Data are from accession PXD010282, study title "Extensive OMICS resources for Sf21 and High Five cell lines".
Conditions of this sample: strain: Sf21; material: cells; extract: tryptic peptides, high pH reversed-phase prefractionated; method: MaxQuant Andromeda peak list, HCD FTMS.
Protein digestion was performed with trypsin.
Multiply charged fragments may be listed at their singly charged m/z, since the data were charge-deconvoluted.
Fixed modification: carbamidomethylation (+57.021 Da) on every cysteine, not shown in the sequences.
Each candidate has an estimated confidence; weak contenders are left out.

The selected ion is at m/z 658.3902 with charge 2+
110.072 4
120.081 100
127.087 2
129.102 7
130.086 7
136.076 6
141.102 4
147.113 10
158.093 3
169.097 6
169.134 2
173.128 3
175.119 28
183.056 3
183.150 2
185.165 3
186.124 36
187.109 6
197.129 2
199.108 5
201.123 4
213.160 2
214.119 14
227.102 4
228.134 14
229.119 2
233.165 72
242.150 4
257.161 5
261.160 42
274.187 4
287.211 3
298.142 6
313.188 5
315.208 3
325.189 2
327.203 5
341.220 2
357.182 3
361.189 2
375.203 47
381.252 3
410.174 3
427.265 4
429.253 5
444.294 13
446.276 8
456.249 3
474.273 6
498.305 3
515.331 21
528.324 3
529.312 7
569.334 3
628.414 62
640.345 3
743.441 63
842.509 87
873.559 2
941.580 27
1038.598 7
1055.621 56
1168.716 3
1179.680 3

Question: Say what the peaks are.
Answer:
mz,ion
175.119,y(1) +R
274.187,y(2) +V
444.294,y(4) +GL
515.331,y(5) +A
628.414,y(6) +I
743.441,y(7) +D
842.509,y(8) +V
941.580,y(9) +V
1055.621,y(10) +N
1168.716,y(11) +L
261.160,b(2) +FL
375.203,b(3) +N
474.273,b(4) +V
158.093,y(1)-NH3
257.161,y(2)-NH3
427.265,y(4)-NH3
498.305,y(5)-NH3
1038.598,y(10)-NH3
233.165,a(2)
446.276,a(4)
185.165,internal-LV-CO
186.124,internal-NV-CO
201.123,internal-DI-CO
213.160,internal-LV
214.119,internal-NV
228.134,internal-LN
229.119,internal-DI
242.150,internal-IAG
313.188,internal-NVV
327.203,internal-LNV
341.220,internal-AGLV
120.081,immonium F

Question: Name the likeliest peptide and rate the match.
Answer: FLNVVDIAGLVR
Estimated confidence: firm
Competing matches: none close

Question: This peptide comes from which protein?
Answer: SFRICE_016755 (SFRICE_016755, A0A2H1WHQ7, Spodoptera frugiperda), residues 1956 to 1967 (shared; other genes: 4).